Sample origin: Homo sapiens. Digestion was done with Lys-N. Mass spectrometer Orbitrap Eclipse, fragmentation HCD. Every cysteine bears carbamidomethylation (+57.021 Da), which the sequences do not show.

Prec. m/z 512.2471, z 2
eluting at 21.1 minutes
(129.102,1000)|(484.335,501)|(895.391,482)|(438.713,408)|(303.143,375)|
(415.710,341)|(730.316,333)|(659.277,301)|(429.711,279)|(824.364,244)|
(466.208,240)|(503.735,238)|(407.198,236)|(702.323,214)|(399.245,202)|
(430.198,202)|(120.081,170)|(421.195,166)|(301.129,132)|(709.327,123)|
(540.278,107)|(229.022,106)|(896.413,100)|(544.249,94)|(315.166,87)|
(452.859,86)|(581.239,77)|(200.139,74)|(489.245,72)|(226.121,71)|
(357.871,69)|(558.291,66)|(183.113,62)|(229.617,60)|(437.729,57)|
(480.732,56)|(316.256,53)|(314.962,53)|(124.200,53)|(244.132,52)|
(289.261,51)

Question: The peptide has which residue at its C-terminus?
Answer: Phenylalanine [F].

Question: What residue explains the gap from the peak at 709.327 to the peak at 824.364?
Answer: They sit 115.037 apart, and that matches aspartate (D) (residue mass 115.027).

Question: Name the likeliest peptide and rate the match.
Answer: KADKDYHF - 99%

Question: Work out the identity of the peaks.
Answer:
m/z 303.143: y2 +HF
m/z 466.208: y3 +Y
m/z 581.239: y4 +D
m/z 709.327: y5 +K
m/z 824.364: y6 +D
m/z 895.391: y7 +A
m/z 200.139: b2 +KA
m/z 315.166: b3 +D
m/z 558.291: b5 +KD
m/z 429.711: b7^2 +YH
m/z 183.113: b2-NH3
m/z 540.278: b5-H2O
m/z 421.195: b7-NH3^2
m/z 503.735: prec-NH3^2
m/z 544.249: internal KDYH
m/z 120.081: Imm-F

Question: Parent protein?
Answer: Nucleophosmin (NPM1, P06748), residues 24 to 31.

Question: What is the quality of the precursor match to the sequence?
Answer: Against the calculated m/z of 512.2483, the error is -2.4 ppm.

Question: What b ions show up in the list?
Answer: b2, b3, b5 and b7.

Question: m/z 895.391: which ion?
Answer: At m/z 895.391 the ion is y7, which denotes the last 7 residues (ADKDYHF), charge 1+.